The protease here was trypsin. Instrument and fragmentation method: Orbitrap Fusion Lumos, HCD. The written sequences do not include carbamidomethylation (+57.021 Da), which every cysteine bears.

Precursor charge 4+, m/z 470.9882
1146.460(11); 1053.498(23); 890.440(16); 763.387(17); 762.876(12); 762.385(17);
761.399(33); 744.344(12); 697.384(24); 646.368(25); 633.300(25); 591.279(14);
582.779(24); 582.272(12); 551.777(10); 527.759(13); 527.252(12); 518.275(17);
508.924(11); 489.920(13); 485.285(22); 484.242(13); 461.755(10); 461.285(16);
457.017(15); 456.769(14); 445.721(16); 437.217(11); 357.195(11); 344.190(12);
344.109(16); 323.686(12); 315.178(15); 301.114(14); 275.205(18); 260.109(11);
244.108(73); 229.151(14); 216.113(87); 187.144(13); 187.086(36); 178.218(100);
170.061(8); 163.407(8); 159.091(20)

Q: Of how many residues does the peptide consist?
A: Length: 14 residues.

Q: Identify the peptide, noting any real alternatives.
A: GWLTK[+114.0429]QYEDGQWKK, 99%

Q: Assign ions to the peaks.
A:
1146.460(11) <?>; 1053.498(23) <y8>; 890.440(16) <y7>; 763.387(17) <?>; 762.876(12) <y11 2+>; 762.385(17) <?>;
761.399(33) <y6>; 744.344(12) <?>; 697.384(24) <?>; 646.368(25) <y5>; 633.300(25) <?>; 591.279(14) <y9 2+>;
582.779(24) <y9-NH3 2+>; 582.272(12) <y9-H2O 2+>; 551.777(10) <b8-H2O 2+>; 527.759(13) <?>; 527.252(12) <y8 2+>; 518.275(17) <?>;
508.924(11) <y11 3+>; 489.920(13) <?>; 485.285(22) <?>; 484.242(13) <?>; 461.755(10) <?>; 461.285(16) <y3>;
457.017(15) <?>; 456.769(14) <?>; 445.721(16) <y7 2+>; 437.217(11) <y7-NH3 2+>; 357.195(11) <b3>; 344.190(12) <internal TK[+114.0429]>;
344.109(16) <?>; 323.686(12) <y5 2+>; 315.178(15) <y5-NH3 2+>; 301.114(14) <internal DGQ>; 275.205(18) <y2>; 260.109(11) <?>;
244.108(73) <b2>; 229.151(14) <?>; 216.113(87) <a2>; 187.144(13) <?>; 187.086(36) <?>; 178.218(100) <?>;
170.061(8) <?>; 163.407(8) <?>; 159.091(20) <Imm-W>

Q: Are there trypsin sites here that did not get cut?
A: 1, on the C-terminal side of K13.

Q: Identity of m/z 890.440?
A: Ion: y7. m/z: 890.440. Corresponds to the last 7 residues (EDGQWKK), charge 1+.

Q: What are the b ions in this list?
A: b2 and b3.

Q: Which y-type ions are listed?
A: y2, y3, y5, y6, y7, y8, y9 and y11.